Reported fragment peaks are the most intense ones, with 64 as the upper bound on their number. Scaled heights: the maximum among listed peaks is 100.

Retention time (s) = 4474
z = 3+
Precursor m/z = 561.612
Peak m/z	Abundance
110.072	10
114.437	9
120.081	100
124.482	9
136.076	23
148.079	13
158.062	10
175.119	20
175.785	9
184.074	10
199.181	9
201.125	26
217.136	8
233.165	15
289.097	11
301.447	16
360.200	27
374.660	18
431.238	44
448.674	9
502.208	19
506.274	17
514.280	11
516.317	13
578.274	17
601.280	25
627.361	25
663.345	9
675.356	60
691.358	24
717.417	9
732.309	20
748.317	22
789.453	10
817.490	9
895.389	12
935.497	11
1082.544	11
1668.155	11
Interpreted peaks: y1 +R 175.119, y3 +GQ 360.200, y4 +A 431.238, y5 +M[Oxidation] 578.274, y6 +L 691.358, y9 +MFI 1082.544, b2 +C[Carbamidomethyl]Q 289.097, b4 +NV 502.208, b5 +V 601.280, b6 +M 732.309, y6-CH4SO 627.361, immonium F 120.081
Candidate: C[Carbamidomethyl]QNVVMFILM[Oxidation]AGQR - 80% or C[Carbamidomethyl]QNVVM[Oxidation]FILMAGQR - 15%
The doubt is over which residue is modified.
Protein match: Collagen alpha-6(VI) chain isoform X1 (LOC100535278, A0AC58H351) | Organism: Danio rerio

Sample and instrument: Material from Danio rerio was analysed. GI tract homogenized in 1% SDS with sonication; proteins run ~2 cm into 12% SDS-PAGE, in-gel reduction, alkylation and trypsin digestion; peptides extracted with formic acid/acetonitrile; label-free LC-MS/MS on Q Exactive HF. The digest was prepared with trypsin. Data were collected with HCD fragmentation on Q Exactive HF.